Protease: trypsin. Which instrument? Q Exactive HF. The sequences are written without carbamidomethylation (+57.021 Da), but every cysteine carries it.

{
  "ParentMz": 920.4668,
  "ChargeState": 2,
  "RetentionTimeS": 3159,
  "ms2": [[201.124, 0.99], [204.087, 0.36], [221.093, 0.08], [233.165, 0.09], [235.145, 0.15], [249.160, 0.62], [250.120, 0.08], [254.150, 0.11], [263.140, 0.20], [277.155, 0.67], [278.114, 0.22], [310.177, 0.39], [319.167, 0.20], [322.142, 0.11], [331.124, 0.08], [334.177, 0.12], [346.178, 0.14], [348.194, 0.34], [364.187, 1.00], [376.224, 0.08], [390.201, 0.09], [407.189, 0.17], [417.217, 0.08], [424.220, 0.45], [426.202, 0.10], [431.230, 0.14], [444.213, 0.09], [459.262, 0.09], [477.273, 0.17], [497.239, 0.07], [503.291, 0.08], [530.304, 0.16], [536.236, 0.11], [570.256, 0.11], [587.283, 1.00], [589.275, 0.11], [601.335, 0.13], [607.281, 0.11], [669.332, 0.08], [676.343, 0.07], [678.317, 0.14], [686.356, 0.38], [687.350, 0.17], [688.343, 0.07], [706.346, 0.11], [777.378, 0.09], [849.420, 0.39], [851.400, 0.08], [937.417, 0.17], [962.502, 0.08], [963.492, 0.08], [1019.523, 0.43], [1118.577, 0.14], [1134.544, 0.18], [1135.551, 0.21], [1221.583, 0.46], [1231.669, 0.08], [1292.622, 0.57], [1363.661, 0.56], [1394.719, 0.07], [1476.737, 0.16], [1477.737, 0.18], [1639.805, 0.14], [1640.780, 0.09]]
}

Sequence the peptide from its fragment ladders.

Taking the precursor at m/z 920.4668 with its charge of 2+, we get a neutral mass of 1838.919 Da.

Here is the y series, read from the C-terminus and starting from water plus a proton (19.018):
y2 310.177: +291.159 = a gap that may be K + Y (this step gives no order)
y3 424.220: +114.043 = N
y4 587.283: +163.063 = Y
y5 686.356: +99.073 = V
y6 849.420: +163.064 = Y
y7 962.502: +113.082 = L/I
y8 1019.523: +57.021 = G
y9 1134.544: +115.021 = D
y10 1221.583: +87.039 = S
y11 1292.622: +71.039 = A
y12 1363.661: +71.039 = A
y13 1476.737: +113.076 = L/I
y14 1639.805: +163.068 = Y
From the final y ion to the full peptide (MH+): 200.12 = a gap that may be L/I + S, or T + V (this step gives no order)

b ladder from the N-terminus, baseline proton = 1.007:
b2 201.124: +200.117 = a gap that may be L/I + S, or T + V (this step gives no order)
b3 364.187: +163.063 = Y
b4 477.273: +113.086 = L/I

Combined: <200.117>YLAASDGLYVYN<291.159>. These steps give only the mass of each gap. L stands for leucine or isoleucine, which have the same mass.

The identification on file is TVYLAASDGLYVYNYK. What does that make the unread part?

TV weighs 200.116, for the gap of 200.117.
YK weighs 291.158, for the gap of 291.159.
The whole peptide comes to 1838.909 Da, against 1838.919 measured.

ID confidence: 99%
Fragment assignments: 201.124 -> b2, 235.145 -> internal VY-CO, 249.160 -> internal YL-CO, 250.120 -> internal YN-CO, 263.140 -> internal VY, 277.155 -> internal YL, 278.114 -> internal YN, 310.177 -> y2, 331.124 -> internal ASDG, 334.177 -> internal GLY, 346.178 -> b3-H2O, 348.194 -> internal YLA, 364.187 -> b3, 376.224 -> internal VYL, 407.189 -> y3-NH3, 424.220 -> y3, 426.202 -> internal YVY, 459.262 -> b4-H2O, 477.273 -> b4, 530.304 -> b5-H2O, 570.256 -> y4-NH3, 587.283 -> y4, 601.335 -> b6-H2O, 669.332 -> y5-NH3, 686.356 -> y5, 849.420 -> y6, 962.502 -> y7, 1019.523 -> y8, 1134.544 -> y9, 1135.551 -> y9+i, 1221.583 -> y10, 1292.622 -> y11, 1363.661 -> y12, 1476.737 -> y13, 1477.737 -> y13+i, 1639.805 -> y14